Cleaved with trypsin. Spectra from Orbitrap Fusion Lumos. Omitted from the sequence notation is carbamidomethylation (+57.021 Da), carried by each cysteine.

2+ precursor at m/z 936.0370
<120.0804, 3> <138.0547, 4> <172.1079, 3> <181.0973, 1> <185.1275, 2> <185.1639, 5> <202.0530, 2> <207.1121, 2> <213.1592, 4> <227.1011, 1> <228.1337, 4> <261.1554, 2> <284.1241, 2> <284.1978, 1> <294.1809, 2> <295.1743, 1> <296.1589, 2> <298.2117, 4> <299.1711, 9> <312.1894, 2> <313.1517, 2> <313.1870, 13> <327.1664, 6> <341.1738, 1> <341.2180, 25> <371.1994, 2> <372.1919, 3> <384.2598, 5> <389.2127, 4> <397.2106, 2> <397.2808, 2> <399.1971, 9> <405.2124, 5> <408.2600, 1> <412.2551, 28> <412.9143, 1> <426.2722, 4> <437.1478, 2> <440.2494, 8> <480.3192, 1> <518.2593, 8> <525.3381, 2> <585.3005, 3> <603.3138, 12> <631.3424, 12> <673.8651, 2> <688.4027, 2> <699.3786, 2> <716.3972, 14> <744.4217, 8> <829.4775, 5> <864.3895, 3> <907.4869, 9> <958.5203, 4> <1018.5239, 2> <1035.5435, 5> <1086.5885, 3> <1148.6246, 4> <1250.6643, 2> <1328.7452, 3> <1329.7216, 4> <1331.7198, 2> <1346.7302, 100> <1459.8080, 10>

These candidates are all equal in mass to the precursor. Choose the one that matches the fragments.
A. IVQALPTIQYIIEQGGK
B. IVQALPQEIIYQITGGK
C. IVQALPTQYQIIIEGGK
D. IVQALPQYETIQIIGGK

The peptide is IVQALPTIQYIIEQGGK (A).

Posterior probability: 99%
Annotation:
1346.7302 → y12
412.2551 → b4
341.2180 → b3
716.3972 → PTIQYI internal
313.1870 → QAL internal
631.3424 → y6
603.3138 → PTIQY internal
1459.8080 → y13
299.1711 → VQA internal
907.4869 → y8
440.2494 → PTIQ internal
744.4217 → y7
518.2593 → y5
384.2598 → a4
1035.5435 → y9
185.1639 → a2
405.2124 → IQY internal
228.1337 → VQ internal
389.2127 → y4
213.1592 → b2
1148.6246 → y10
372.1919 → y4-NH3
261.1554 → y3
525.3381 → b5
673.8651 → y12²⁺
185.1275 → AL internal
1018.5239 → y9-NH3
312.1894 → LPT internal
294.1809 → LPT-H2O internal